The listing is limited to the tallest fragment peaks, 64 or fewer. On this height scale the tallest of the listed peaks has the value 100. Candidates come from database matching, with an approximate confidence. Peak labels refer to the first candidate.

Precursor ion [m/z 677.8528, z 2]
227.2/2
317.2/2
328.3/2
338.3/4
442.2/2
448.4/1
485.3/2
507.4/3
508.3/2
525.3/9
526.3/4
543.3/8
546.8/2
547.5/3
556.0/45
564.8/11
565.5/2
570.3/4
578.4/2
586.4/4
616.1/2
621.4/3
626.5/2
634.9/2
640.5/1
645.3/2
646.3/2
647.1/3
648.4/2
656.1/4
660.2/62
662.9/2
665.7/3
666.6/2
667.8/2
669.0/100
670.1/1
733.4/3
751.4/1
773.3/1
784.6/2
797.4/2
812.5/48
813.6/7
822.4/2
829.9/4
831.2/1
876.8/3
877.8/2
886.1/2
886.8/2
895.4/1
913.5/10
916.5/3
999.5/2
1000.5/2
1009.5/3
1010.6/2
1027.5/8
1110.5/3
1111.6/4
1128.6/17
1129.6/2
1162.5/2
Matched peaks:
y2 +YR: 338.3
y3 +F: 485.3
y4 +T: 586.4
y6 +PE: 812.5
y7 +T: 913.5
y8 +N: 1027.5
y9 +T: 1128.6
y9^2: 564.8
y10^2 +L: 621.4
b3 +LLT: 328.3
b4 +N: 442.2
b5 +T: 543.3
y8-18: 1009.5
y9-18: 1110.5
y9-17: 1111.6
y9-18^2: 556.0
b5-18: 525.3
precursor-18^2: 669.0
y6 13C: 813.6
y9 13C: 1129.6
Sequence: LLTNTPETFYR, 0.99
Modifications: none | Formula: C62H95N15O19 | Cleavages seen: 8 of 10 | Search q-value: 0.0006 | Order not fixed by the main ion series: P6-E7, Y10-R11

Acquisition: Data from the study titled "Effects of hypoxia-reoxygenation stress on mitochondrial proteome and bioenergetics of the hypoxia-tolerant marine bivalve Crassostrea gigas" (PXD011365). Sample species: Magallana gigas. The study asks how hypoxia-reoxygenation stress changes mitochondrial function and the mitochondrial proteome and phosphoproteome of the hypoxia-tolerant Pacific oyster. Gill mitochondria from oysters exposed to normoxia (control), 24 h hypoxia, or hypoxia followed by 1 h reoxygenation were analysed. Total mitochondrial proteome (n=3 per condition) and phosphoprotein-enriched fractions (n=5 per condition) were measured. Conditions of this sample: material: gill mitochondria. Protein cleavage by trypsin. Fragmentation was done with CID. MS2 resolution: low (0.5 m/z tolerance).